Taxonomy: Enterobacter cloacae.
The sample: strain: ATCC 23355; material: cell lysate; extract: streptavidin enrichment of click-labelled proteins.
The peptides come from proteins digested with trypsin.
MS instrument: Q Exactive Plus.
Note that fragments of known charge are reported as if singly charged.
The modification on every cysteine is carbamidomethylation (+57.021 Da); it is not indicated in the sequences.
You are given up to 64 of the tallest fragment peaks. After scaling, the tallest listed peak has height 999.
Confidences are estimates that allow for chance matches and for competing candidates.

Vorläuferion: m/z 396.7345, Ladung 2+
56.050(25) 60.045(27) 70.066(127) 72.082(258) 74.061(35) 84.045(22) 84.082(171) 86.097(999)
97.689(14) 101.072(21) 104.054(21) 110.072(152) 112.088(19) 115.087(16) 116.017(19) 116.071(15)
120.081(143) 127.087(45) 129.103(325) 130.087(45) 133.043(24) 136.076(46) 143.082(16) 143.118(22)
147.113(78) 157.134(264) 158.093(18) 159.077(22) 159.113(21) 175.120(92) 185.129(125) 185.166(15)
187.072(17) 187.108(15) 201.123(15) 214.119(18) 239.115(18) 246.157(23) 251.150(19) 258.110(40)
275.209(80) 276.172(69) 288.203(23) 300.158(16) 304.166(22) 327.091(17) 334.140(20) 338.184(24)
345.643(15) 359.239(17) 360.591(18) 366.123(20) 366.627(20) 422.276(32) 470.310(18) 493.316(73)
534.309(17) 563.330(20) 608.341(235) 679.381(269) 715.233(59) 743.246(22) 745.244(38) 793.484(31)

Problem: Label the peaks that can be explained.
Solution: 147.113 = y(1) | 275.209 = y(2) | 422.276 = y(3) | 493.316 = y(4) | 608.341 = y(5) | 679.381 = y(6) | 185.129 = b(2) | 300.158 = b(3) | 129.103 = y(1)-H2O | 130.087 = y(1)-NH3 | 157.134 = a(2) | 159.077 = internal AD-CO | 187.072 = internal AD | 258.110 = internal ADA | 276.172 = internal FK | 334.140 = internal DAF | 84.082 = immonium K-NH3 | 86.097 = immonium L/I | 120.081 = immonium F

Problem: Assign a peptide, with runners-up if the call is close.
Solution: LADAFKK (prob. 99%)

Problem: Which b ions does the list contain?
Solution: b2 and b3.

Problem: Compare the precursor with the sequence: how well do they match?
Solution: The mass error is +0.4 ppm, as the calculated m/z is 396.7343.